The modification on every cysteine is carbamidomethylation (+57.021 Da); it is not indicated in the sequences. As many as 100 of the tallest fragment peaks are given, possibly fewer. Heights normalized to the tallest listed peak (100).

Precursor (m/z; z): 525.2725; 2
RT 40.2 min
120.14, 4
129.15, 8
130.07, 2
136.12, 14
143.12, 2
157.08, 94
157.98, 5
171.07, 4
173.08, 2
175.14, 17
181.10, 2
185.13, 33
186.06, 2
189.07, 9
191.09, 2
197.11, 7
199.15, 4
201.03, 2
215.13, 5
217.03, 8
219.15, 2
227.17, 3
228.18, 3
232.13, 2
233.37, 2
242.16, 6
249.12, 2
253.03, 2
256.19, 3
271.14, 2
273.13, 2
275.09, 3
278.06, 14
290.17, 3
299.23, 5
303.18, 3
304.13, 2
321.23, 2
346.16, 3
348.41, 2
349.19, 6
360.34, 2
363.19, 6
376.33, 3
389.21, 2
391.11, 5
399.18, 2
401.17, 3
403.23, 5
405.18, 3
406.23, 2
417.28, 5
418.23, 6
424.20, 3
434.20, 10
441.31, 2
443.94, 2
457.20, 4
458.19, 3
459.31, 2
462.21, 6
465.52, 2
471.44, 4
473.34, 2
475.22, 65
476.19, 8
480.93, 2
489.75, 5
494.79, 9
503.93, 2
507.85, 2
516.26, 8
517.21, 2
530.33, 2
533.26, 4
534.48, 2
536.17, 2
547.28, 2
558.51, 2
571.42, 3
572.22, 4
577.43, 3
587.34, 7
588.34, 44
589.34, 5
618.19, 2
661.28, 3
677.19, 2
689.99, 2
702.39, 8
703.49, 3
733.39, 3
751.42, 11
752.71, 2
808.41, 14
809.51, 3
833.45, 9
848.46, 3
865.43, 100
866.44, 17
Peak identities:
175.14 y1 +R
290.17 y2 +D
418.23 y3 +Q
475.22 y4 +G
588.34 y5 +L
751.42 y6 +Y
808.41 y7 +G
865.43 y8 +G
185.13 b2 +AL
242.16 b3 +G
299.23 b4 +G
462.21 b5 +Y
401.17 y3-NH3
457.20 y4-H2O
733.39 y6-H2O
848.46 y8-NH3
157.08 a2 or y1-H2O
136.12 immonium Y
476.19 y4 iso1
589.34 y5 iso1
809.51 y7 iso1
866.44 y8 iso1
Proposed peptides:
- ALGGYLGQDR (very strong)
PTMs: none; Elemental formula: C45H72N14O15; Matched intensity: 62%; Bonds covered: 8 of 9

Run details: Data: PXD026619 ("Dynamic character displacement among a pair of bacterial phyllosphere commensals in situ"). The study covers Rhizobium sp. Leaf68 and Sphingomonas sp. Leaf257. Enzyme used for proteolysis: trypsin. The instrument was Orbitrap Fusion, and the fragmentation method was HCD. Fragment tolerance: 0.5 m/z.